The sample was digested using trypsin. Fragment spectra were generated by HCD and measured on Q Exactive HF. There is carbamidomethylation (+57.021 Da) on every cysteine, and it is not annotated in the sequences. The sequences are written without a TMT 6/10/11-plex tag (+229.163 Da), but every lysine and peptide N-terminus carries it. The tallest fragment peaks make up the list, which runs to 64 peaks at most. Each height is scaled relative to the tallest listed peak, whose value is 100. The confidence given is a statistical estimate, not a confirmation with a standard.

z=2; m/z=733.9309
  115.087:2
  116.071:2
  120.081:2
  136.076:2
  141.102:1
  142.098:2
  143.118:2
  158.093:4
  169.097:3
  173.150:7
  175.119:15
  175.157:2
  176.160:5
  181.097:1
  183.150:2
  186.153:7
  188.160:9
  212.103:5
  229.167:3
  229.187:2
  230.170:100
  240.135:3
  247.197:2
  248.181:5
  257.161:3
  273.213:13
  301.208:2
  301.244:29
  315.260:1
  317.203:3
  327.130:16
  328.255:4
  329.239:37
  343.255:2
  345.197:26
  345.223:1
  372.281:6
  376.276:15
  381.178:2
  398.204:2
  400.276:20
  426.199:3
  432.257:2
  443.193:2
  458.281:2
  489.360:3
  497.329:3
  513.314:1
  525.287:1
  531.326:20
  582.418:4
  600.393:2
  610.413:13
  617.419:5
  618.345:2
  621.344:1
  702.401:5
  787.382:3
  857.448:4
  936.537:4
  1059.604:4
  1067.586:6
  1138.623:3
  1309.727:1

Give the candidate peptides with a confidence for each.
1) VAPLPNDVSAVR - firm

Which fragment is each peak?
mz,ion
175.119,y1
345.223,y3
432.257,y4
531.326,y5
857.448,y8
1067.586,y10
1138.623,y11
329.239,b1
400.276,b2
497.329,b3
610.413,b4
936.537,b7
158.093,y1-NH3
257.161,y2-NH3
513.314,y5-H2O
525.287,y10-H2O++
301.244,a1
372.281,a2
582.418,a4
327.130,internal PND
426.199,internal PNDV
230.170,intact tag

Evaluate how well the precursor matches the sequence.
The m/z calculates to 733.9301, so the error is +1.1 ppm.

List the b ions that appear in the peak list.
b1, b2, b3, b4 and b7.